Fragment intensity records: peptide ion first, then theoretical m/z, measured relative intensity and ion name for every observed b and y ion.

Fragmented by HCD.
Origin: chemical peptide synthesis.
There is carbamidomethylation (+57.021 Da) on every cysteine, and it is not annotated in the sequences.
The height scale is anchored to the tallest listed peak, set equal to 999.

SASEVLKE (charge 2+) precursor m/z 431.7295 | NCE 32
148.060	190	y1+
159.076	739	b2+
246.108	90	b3+
276.155	999	y2+
352.695	20	y6++
375.151	70	b4+
389.239	450	y3+
474.219	20	b5+
488.308	350	y4+
617.350	140	y5+
704.383	509	y6+
775.420	70	y7+

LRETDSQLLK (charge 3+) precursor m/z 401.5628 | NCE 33
147.113	999	y1+
187.144	40	y3++
200.121	20	b3++
250.645	30	b4++
260.197	569	y2+
270.192	230	b2+
308.158	50	b5++
351.674	60	b6++
373.281	360	y3+
399.235	220	b3+
500.283	240	b4+
588.372	230	y5+
615.310	879	b5+
702.342	200	b6+
703.398	70	y6+
830.400	170	b7+
943.484	30	b8+

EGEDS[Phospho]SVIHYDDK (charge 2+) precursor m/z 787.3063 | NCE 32
147.113	290	y1+
187.071	110	b2+
262.140	829	y2+
377.167	370	y3+
540.230	739	y4+
677.289	999	y5+
790.373	589	y6+
889.441	200	y7+
976.473	130	y8+

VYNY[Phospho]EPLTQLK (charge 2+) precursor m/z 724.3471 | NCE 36
147.113	120	y1+
260.197	190	y2+
263.139	200	b2+
350.224	10	y6++
377.182	90	b3+
388.255	140	y3+
489.303	519	y4+
602.387	80	y5+
620.212	80	b4+
699.440	999	y6+
749.254	20	b5+
828.483	130	y7+
1071.512	170	y8+
1185.555	180	y9+

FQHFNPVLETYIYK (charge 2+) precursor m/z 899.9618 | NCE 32
147.113	240	y1+
276.134	110	b2+
310.176	709	y2+
413.193	999	b3+
423.260	210	y3+
492.259	30	b8++
556.780	40	b9++
560.262	300	b4+
586.324	210	y4+
607.304	110	b10++
620.335	40	y10++
674.305	340	b5+
687.371	190	y5+
762.398	679	y12++
816.414	240	y6+
870.426	140	b7+
929.498	200	y7+
983.510	160	b8+
1028.566	50	y8+
1112.552	150	b9+
1125.619	769	y9+
1213.600	110	b10+
1239.662	500	y10+
1376.663	110	b11+
1386.730	270	y11+
1523.789	60	y12+

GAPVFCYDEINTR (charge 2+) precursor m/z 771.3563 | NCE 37
129.066	30	b2+
175.119	140	y1+
226.119	360	b3+
276.167	70	y2+
325.187	70	b4+
390.210	130	y3+
472.255	20	b5+
503.294	220	y4+
535.732	20	y8++
632.336	559	y5+
707.327	20	y11++
747.363	290	y6+
910.427	470	y7+
1070.457	679	y8+
1217.526	999	y9+
1316.594	190	y10+
1413.647	30	y11+

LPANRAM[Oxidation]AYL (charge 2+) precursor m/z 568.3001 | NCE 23
132.102	50	y1+
211.144	80	b2+
282.181	30	b3+
295.165	160	y2+
366.202	40	y3+
385.703	40	b7++
421.221	170	b8++
463.232	20	y8++
502.753	639	b9++
511.758	999	y9++
513.238	10	y4+
552.325	30	b5+
623.362	30	b6+
740.376	10	y6+
770.398	90	b7+
841.435	160	b8+
854.419	40	y7+
925.456	170	y8+
1004.498	60	b9+
1022.509	130	y9+

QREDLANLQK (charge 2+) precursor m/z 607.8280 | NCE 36
147.113	280	y1+
275.171	140	y2+
285.167	50	b2+
321.664	40	b5++
357.182	40	b6++
388.255	90	y3+
414.210	170	b3+
470.746	60	b8++
502.298	40	y4+
529.237	330	b4+
573.336	40	y5+
642.321	230	b5+
686.420	40	y6+
713.358	440	b6+
827.401	999	b7+
930.489	20	y8+
940.485	300	b8+
1068.543	170	b9+

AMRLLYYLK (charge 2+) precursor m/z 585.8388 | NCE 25
147.113	639	y1+
203.085	20	b2+
260.197	390	y2+
359.186	50	b3+
374.712	40	b6++
423.260	170	y3+
456.244	150	b7++
472.270	30	b4+
484.800	10	y7++
512.786	50	b8++
585.354	490	b5+
699.408	30	y5+
748.417	460	b6+
812.492	60	y6+
911.481	999	b7+
1024.565	939	b8+

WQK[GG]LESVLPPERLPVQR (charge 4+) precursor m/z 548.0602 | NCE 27
315.145	20	b2+
364.549	130	y9+++
402.246	10	y3+
443.725	10	b6++
493.259	20	b7++
497.793	110	y8++
546.320	999	y9++
557.283	10	b3+
602.862	240	y10++
652.396	50	y11++
670.367	10	b4+
695.912	120	y12++
760.433	40	y13++
799.410	20	b5+
886.442	20	b6+
985.510	60	b7+

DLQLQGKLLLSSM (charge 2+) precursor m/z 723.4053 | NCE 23
150.058	380	y1+
229.118	170	b2+
237.090	979	y2+
324.122	999	y3+
357.177	799	b3+
437.206	420	y4+
448.764	40	b8++
470.261	450	b4+
505.306	250	b9++
545.320	20	y10++
550.291	140	y5+
561.848	539	b10++
598.320	300	b5+
605.364	400	b11++
609.350	280	y11++
648.880	90	b12++
655.341	80	b6+
663.375	60	y6+
665.892	10	y12++
783.436	50	b7+
791.470	70	y7+
848.491	609	y8+
896.520	230	b8+
976.550	400	y9+
1009.604	699	b9+
1089.634	370	y10+
1122.688	899	b10+
1209.720	310	b11+
1217.692	30	y11+
1296.752	30	b12+